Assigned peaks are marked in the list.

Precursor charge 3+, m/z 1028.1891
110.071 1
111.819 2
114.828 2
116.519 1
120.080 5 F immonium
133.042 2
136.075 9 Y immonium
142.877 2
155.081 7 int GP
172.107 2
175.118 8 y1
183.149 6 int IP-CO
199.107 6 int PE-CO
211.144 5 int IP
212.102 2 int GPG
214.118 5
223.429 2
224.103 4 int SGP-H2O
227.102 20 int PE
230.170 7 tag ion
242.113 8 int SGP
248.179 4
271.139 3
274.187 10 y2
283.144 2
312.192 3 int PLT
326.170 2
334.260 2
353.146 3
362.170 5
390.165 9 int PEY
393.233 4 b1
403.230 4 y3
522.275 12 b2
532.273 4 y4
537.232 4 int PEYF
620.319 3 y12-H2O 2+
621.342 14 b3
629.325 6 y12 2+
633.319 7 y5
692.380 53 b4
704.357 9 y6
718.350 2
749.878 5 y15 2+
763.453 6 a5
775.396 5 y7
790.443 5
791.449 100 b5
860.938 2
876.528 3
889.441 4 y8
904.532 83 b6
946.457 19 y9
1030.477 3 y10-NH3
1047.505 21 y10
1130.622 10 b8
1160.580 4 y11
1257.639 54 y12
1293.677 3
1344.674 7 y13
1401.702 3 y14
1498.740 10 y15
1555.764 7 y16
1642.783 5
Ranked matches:
- [+229.1629]-YEVAVIPEYFSGPGSPLTGNAATEEVR (confidence 0.99)
Elemental formula: C136[13C]4H213N32[15N]O45 | Calculated monoisotopic mass: 3081.5498 Da | Matched intensity: 91% | Bond coverage: 23 of 26 | Protein match: Collagen type XII alpha 1 chain (COL12A1, A0ABI7XGY5) | Protein positions: 788-814 | Measured neutral mass: 3081.545 Da

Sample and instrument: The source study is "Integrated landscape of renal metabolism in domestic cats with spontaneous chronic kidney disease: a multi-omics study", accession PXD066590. Organism(s): Felis catus. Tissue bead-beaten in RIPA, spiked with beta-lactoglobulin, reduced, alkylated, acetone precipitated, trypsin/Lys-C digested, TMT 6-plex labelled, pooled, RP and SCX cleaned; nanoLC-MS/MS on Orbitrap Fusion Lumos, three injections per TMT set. The sample: material: kidney cortex. Protein cleavage by trypsin. MS used: Orbitrap Fusion Lumos.